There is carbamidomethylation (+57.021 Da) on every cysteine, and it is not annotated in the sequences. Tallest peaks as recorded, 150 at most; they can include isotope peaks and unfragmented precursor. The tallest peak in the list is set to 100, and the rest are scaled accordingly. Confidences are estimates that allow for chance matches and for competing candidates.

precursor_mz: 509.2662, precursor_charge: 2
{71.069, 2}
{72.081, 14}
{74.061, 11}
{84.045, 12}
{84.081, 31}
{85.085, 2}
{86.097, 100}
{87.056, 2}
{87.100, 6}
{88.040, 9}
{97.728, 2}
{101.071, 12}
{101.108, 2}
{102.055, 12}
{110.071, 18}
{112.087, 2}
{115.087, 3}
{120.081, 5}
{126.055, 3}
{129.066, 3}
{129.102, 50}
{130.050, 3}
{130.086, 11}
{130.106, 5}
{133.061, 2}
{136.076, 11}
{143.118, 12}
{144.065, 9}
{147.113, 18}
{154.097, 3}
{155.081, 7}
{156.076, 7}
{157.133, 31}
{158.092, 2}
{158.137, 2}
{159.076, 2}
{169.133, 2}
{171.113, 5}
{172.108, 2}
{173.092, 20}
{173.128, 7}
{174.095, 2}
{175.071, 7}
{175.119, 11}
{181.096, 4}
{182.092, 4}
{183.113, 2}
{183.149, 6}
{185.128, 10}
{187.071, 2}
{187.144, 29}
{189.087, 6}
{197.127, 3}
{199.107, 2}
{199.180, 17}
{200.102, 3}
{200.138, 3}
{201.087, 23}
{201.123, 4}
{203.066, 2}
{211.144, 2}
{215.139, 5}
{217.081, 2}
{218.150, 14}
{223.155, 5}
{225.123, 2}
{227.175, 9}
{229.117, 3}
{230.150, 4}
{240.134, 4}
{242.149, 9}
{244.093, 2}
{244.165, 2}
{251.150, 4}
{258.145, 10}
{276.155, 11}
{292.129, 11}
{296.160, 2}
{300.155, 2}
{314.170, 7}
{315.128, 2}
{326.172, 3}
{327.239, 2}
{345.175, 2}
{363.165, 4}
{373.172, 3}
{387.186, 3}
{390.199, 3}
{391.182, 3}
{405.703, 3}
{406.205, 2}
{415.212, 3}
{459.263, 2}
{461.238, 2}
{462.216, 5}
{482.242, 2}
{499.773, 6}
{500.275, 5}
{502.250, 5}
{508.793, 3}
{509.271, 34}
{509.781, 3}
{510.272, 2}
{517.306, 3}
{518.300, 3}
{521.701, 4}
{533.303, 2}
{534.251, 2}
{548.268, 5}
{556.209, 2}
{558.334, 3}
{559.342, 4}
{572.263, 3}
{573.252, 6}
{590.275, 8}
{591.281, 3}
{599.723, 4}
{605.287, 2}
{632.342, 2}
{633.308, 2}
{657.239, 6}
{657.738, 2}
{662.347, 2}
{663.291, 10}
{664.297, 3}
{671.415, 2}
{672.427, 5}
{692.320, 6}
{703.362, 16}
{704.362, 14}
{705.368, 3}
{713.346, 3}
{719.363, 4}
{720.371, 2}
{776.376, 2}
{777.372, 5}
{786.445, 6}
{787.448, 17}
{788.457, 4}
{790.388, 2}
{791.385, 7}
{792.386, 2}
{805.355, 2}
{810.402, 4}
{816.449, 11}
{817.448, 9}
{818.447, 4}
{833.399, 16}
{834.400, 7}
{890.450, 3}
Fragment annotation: 84.045 Imm-E-H2O; 84.081 Imm-K-NH3; 85.085 Imm-K-NH3 isotope; 86.097 Imm-L/I; 87.056 Imm-N; 87.100 Imm-L/I isotope; 88.040 Imm-D; 101.108 Imm-K; 102.055 Imm-E; 129.102 y1-H2O; 130.086 y1-NH3; 130.106 y1-H2O isotope; 147.113 y1; 157.133 a2; 158.137 a2 isotope; 185.128 b2; 242.149 b3; 258.145 y2-H2O; 276.155 y2; 315.128 int ANE; 373.172 y3-NH3; 387.186 int LDSA; 390.199 y3; 461.238 y4; 548.268 y5; 663.291 y6; 664.297 y6 isotope; 776.376 y7; 833.399 y8; 834.400 y8 isotope
First choice: ALGLDSANEK, probability 0.99
Elemental formula: C42H72N12O17
Precursor mass error: +3.9 ppm
Explained intensity: 37%
Backbone bonds with an ion: 8 of 9
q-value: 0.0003
Protein match: Peptidyl-prolyl cis-trans isomerase FKBP5 (Fkbp5, Q64378)
Observed mass: 1016.518 Da
Order not fixed by the main ion series: A1-L2

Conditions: Origin (species): Mus musculus. Whole brain lysed in RIPA, reduced, alkylated, chloroform/methanol precipitated, LysC/trypsin digested, C18 desalted; nanoLC (nanoACQUITY C18, 180 min gradient) on Q Exactive Plus, data-dependent top-20 HCD, label-free quantification. The sample: material: whole brain; genotype: wild type (Grb2 fl/fl control). The proteins underwent trypsin digestion. Acquisition details: instrument Q Exactive Plus, fragmentation HCD.